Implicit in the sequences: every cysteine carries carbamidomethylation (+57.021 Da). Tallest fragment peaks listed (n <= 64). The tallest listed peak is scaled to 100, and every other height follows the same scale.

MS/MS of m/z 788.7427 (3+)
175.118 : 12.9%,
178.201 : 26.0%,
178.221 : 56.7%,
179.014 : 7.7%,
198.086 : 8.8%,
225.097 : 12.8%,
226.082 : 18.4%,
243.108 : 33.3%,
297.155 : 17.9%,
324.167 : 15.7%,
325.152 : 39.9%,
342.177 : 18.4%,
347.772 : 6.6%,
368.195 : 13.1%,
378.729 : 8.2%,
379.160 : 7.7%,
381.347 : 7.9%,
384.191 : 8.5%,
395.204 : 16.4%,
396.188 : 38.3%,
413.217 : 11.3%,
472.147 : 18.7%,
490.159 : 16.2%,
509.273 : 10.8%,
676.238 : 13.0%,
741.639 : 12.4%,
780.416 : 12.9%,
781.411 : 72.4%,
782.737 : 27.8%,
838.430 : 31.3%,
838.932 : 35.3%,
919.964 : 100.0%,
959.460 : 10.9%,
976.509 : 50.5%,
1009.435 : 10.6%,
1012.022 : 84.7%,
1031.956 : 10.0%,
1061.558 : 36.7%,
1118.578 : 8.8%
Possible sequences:
1) QNVAIYNPSMGVSVLAPYRER [90%]
Mods: none | Chemical formula: C104H166N30O31S | Explained intensity: 71% | Backbone bonds with an ion: 8 of 20 | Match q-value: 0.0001 | Taxon: Macaca mulatta | Stretches of unproven order: P8-E20
Peak annotations: 175.118 [y1+] | 225.097 [b2-H2O+] | 226.082 [b2-NH3+] | 243.108 [b2+] | 324.167 [b3-H2O+] | 325.152 [b3-NH3+] | 342.177 [b3+] | 395.204 [b4-H2O+] | 396.188 [b4-NH3+] | 413.217 [b4+] | 509.273 [b5-NH3+] | 781.411 [y14++] | 782.737 [precursor-H2O+++] | 838.430 [y15++] | 838.932 [y15++ iso1] | 919.964 [y16++] | 976.509 [y17++] | 1012.022 [y18++] | 1061.558 [y19++] | 1118.578 [y20++]

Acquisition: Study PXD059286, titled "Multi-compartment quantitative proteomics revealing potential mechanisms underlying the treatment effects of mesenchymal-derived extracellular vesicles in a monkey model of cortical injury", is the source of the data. Sample from Macaca mulatta. Experimental condition: material: depleted plasma; health: cortical injury of primary motor cortex; time: 14 days after injury (before second infusion). Digested with trypsin. Mass spectrometer: Orbitrap Fusion Lumos. Fragmentation method: HCD.